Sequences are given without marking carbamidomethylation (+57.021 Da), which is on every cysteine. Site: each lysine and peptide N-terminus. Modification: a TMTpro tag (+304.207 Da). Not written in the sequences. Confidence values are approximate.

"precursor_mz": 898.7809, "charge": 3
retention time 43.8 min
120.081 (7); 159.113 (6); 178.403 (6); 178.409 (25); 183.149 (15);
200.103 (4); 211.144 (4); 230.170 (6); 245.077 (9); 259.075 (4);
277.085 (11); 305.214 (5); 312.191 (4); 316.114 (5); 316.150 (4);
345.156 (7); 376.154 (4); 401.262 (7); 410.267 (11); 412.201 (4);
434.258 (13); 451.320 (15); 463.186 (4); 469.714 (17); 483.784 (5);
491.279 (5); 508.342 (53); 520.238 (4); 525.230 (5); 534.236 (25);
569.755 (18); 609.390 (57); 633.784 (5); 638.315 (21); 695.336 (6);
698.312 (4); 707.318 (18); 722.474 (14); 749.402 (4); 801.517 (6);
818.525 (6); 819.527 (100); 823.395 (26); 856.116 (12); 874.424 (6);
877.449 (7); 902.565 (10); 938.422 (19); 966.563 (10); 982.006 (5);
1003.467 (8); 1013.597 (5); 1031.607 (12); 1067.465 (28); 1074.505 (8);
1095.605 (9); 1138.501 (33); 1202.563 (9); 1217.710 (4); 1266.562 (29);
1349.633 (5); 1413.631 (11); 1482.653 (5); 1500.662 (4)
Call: EGM(ox)GQDEAQFSVEM(ox)PLTGK
Estimated probability: 99%
Modified residues: oxidation on M3 and oxidation on M14; Formula: C102[13C]14H186N24[15N]4O40S2; Theoretical neutral mass: 2693.3174 Da; Precursor mass error: +1.3 ppm; Explained intensity: 78%; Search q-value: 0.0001; Source protein: Splicing factor Cactin (CACTIN, Q8WUQ7); Position in protein: 612-630; Observed mass: 2693.321 Da; Order not shown by the fragments: none
Ions assigned:
120.081 (7) = imm. F; 159.113 (6) = ?; 178.403 (6) = ?; 178.409 (25) = ?; 183.149 (15) = int PL-CO;
200.103 (4) = int AQ; 211.144 (4) = int PL; 230.170 (6) = ?; 245.077 (9) = int DE; 259.075 (4) = int EM(ox)-H2O;
277.085 (11) = int EM(ox); 305.214 (5) = intact tag; 312.191 (4) = int PLT; 316.114 (5) = int DEA; 316.150 (4) = int SVE;
345.156 (7) = ?; 376.154 (4) = int VEM(ox); 401.262 (7) = y5-H2O++; 410.267 (11) = y5++; 412.201 (4) = ?;
434.258 (13) = b1; 451.320 (15) = y1; 463.186 (4) = int SVEM(ox); 469.714 (17) = ?; 483.784 (5) = y6++;
491.279 (5) = b2; 508.342 (53) = y2; 520.238 (4) = ?; 525.230 (5) = ?; 534.236 (25) = ?;
569.755 (18) = ?; 609.390 (57) = y3; 633.784 (5) = ?; 638.315 (21) = b3; 695.336 (6) = b4;
698.312 (4) = ?; 707.318 (18) = ?; 722.474 (14) = y4; 749.402 (4) = ?; 801.517 (6) = y5-H2O;
818.525 (6) = ?; 819.527 (100) = y5; 823.395 (26) = b5; 856.116 (12) = ?; 874.424 (6) = b6-CH4SO;
877.449 (7) = prec-CH4SO+++; 902.565 (10) = y6-CH4SO; 938.422 (19) = b6; 966.563 (10) = y6; 982.006 (5) = ?;
1003.467 (8) = b7-CH4SO; 1013.597 (5) = ?; 1031.607 (12) = y7-CH4SO; 1067.465 (28) = b7; 1074.505 (8) = b8-CH4SO;
1095.605 (9) = y7; 1138.501 (33) = b8; 1202.563 (9) = b9-CH4SO; 1217.710 (4) = y9-CH4SO; 1266.562 (29) = b9;
1349.633 (5) = b10-CH4SO; 1413.631 (11) = b10; 1482.653 (5) = b11-H2O; 1500.662 (4) = b11

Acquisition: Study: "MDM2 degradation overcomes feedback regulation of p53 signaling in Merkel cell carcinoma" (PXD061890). The material is from Homo sapiens. Enzymatic digestion was performed using trypsin. Tandem mass spectra were obtained on Orbitrap Fusion Lumos by means of HCD fragmentation.